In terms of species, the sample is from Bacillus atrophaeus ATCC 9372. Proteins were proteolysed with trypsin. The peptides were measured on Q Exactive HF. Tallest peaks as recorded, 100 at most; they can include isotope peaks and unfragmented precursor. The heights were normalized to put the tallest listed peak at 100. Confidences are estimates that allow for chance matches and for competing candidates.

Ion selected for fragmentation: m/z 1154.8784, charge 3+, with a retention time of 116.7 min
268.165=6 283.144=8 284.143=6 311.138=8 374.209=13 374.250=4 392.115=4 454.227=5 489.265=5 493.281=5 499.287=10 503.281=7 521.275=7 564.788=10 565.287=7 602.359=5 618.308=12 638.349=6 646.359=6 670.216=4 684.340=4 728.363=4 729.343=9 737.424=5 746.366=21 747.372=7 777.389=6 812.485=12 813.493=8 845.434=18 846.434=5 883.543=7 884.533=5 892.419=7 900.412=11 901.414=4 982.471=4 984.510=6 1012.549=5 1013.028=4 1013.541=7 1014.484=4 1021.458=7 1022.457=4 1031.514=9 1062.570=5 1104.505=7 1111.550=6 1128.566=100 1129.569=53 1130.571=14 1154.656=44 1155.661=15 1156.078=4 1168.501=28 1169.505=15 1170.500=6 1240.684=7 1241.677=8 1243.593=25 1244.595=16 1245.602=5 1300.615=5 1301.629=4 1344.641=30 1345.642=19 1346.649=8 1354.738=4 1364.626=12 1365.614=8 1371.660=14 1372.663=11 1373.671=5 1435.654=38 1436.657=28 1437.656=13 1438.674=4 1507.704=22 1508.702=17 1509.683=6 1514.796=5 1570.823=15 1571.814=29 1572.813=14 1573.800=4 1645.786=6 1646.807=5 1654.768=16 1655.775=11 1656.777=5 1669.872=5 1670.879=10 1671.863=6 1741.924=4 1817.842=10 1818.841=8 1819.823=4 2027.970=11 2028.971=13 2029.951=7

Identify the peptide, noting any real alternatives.
KAEGIFMDEM[+15.9949]PVAPIYFYTDPWVQDENLK, very high

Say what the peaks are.
y9 (1128.566) | y9+i (1129.569) | b13 (1435.654) | y11 (1344.641) | b10 (1168.501) | b13+i (1436.657) | y10 (1243.593) | y12 (1507.704) | y6 (746.366) | y11+i (1345.642) | y7 (845.434) | y12+i (1508.702) | y13 (1654.768) | y10+i (1244.595) | b10+i (1169.505) | y9+2i (1130.571) | b13-CH4SO (1371.660) | int PIY (374.209) | b13+2i (1437.656) | y16+i (2028.971) | y5 (618.308) | b12 (1364.626) | b13-CH4SO+i (1372.663) | y16 (2027.970) | y13+i (1655.775) | y14-H2O²⁺ (900.412) | b5 (499.287) | y9²⁺ (564.788) | y14 (1817.842) | y8 (1031.514) | y6-NH3 (729.343) | int YF-CO (283.144) | y14+i (1818.841) | int YF (311.138) | y11+2i (1346.649) | b10-CH4SO (1104.505) | b8 (892.419) | y4 (503.281) | b9 (1021.458) | int PIYF (521.275) | y9²⁺+i (565.287) | y6+i (747.372) | b15 (1645.786) | b6 (646.359) | y9-NH3 (1111.550) | b10+2i (1170.500) | b7 (777.389) | int PVA (268.165) | y7+i (846.434) | b12-CH4SO (1300.615) | y13+2i (1656.777) | y10+2i (1245.602) | b13-CH4SO+2i (1373.671) | int PIYFY (684.340) | b12-CH4SO+i (1301.629) | y16²⁺ (1014.484) | b9+i (1022.457) | y6-H2O (728.363) | int DEM[+15.9949] (392.115)
Probably co-isolated: IAVGPEAVGC[+57.0215]IDIEAPIIDNLK, charge 2, m/z 1154.12; its peaks: y4 (489.265) | b7 (638.349) | y7 (812.485) | y11 (1240.684) | y15 (1669.872)